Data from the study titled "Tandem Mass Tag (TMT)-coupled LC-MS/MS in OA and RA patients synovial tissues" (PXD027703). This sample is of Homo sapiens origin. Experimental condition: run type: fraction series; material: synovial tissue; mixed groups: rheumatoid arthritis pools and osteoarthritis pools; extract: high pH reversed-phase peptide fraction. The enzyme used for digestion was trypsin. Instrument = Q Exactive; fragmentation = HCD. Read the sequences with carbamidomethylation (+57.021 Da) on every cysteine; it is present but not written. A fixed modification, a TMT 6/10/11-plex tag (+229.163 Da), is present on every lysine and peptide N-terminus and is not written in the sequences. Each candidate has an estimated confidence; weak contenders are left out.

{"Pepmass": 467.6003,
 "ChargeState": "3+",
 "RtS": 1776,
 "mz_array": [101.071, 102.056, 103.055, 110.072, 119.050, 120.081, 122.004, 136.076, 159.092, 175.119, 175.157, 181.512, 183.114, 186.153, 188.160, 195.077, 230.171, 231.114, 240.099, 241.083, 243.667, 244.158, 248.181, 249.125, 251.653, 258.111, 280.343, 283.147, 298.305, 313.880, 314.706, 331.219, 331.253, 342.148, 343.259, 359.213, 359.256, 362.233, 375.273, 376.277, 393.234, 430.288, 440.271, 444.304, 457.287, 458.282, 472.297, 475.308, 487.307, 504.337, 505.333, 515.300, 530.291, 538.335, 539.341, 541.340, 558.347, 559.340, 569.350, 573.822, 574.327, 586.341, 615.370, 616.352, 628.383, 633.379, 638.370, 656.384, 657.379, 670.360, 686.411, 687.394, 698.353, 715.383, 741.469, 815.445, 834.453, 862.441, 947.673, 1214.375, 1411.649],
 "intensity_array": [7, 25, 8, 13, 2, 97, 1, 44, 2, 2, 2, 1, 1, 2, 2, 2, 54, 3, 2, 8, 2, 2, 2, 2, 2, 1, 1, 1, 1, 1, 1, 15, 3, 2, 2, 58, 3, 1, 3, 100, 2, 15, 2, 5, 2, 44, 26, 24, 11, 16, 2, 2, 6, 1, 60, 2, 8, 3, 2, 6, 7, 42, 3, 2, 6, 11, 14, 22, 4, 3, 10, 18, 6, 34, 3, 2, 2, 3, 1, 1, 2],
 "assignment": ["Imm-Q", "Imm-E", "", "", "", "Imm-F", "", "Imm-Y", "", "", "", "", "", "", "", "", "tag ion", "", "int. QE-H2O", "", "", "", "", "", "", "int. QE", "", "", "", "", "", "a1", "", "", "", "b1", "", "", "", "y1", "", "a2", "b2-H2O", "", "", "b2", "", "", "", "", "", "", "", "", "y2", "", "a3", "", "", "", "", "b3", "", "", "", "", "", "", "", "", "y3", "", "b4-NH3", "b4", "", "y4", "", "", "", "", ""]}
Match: EVQEFYK, probability 99%
Share of listed intensity explained: 68% | Cleavages seen: 6 of 6 | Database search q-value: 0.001 | Source protein: CD9 antigen (CD9, P21926) | Species: Homo sapiens | Precursor neutral mass: 1399.779 Da | Residues whose order the peaks leave open: none